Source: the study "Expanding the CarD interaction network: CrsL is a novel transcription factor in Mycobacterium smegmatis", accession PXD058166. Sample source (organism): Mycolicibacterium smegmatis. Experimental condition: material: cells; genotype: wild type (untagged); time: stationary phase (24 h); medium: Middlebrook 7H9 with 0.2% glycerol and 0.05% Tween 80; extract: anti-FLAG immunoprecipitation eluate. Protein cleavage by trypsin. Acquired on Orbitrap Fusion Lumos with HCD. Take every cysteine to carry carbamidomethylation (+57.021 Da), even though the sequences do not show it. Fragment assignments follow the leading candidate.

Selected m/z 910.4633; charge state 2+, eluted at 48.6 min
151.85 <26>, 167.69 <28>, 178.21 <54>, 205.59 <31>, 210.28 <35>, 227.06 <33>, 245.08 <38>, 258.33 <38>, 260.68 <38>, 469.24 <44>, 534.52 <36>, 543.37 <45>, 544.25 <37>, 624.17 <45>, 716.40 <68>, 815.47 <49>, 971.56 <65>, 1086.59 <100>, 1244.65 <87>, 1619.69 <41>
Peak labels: y_6 = 716.40, y_7 = 815.47, y_9 = 971.56, y_10 = 1086.59, y_12 = 1244.65
Suggested sequence: AFDELSADGVVLQSNVR
Confidence: probable
Modified residues: none
Matched intensity: 39%
Cleavages seen: 5 of 16
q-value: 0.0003
Protein match: Amidohydrolase 2 (MSMEG_4043, A0QZJ1)
Protein positions: 114-130
Species: Mycolicibacterium smegmatis